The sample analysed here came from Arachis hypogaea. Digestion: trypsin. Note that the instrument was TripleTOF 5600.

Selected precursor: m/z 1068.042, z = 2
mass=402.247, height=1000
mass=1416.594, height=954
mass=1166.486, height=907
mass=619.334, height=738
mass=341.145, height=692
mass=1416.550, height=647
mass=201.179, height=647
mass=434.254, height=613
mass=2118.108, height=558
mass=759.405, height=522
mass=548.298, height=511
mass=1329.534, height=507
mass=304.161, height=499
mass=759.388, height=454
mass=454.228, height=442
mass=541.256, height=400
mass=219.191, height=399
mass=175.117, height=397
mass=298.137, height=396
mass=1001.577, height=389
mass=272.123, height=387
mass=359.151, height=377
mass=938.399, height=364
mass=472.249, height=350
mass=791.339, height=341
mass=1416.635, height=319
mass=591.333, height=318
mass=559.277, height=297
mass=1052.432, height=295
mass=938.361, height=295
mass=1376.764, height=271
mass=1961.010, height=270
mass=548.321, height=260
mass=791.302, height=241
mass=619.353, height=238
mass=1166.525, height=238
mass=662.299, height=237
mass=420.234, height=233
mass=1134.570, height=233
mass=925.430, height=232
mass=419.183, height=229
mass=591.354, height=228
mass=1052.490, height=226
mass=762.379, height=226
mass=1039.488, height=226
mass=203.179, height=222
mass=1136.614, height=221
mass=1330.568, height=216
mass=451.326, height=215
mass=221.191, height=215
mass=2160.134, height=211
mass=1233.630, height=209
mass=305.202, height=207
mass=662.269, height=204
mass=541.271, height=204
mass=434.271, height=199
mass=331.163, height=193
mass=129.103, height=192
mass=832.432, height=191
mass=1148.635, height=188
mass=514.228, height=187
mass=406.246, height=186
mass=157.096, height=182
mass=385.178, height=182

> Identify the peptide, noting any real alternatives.
(itraq8)-ENAPSVVFIDELDAVGR, 99%

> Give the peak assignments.
175.117 y1, 402.247 y4, 434.254 b1, 548.298 b2, 559.277 y10-NH3++, 591.333 a3, 619.334 b3, 759.405 y7, 1001.577 b7, 1134.570 y10, 1148.635 b8, 1233.630 y11, 1961.010 b16

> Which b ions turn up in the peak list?
b1, b2, b3, b7, b8 and b16.

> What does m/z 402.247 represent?
The signal at m/z 402.247 is annotated y4: the last 4 residues (AVGR), charge 1+.